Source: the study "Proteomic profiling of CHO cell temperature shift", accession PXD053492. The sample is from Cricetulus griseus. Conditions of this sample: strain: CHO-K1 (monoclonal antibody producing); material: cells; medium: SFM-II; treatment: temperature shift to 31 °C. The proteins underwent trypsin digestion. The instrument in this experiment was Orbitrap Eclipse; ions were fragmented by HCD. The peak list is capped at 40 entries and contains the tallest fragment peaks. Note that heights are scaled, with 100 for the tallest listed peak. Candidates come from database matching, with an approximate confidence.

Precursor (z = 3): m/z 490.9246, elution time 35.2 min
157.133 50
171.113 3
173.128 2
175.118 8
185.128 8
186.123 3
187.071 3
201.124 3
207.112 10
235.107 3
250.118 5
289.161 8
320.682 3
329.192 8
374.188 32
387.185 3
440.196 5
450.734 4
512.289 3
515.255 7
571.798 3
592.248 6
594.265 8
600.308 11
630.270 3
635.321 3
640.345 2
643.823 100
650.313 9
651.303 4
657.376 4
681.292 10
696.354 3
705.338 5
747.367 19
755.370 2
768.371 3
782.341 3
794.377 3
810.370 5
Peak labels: {"175.118": "y1", "657.376": "y5", "329.192": "y5++", "450.734": "y7++", "515.255": "y8++", "571.798": "y9++", "600.308": "y10++", "643.823": "y11++", "185.128": "b2", "512.289": "y4-NH3", "640.345": "y5-NH3", "320.682": "y5-NH3++", "755.370": "y6-NH3", "157.133": "a2", "171.113": "int(GL)", "173.128": "int(IS-CO)", "201.124": "int(IS)", "387.185": "int(SGLE)"}
Proposed peptide: AISGLEQDQPTRR
Probability: 0.99
Formula: C60H103N21O22; Explained intensity: 59%; Backbone bonds with an ion: 7 of 12; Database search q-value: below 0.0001; Observed mass: 1469.752 Da; Residues whose order the peaks leave open: A1-I2, Q7-D8, Q9-R12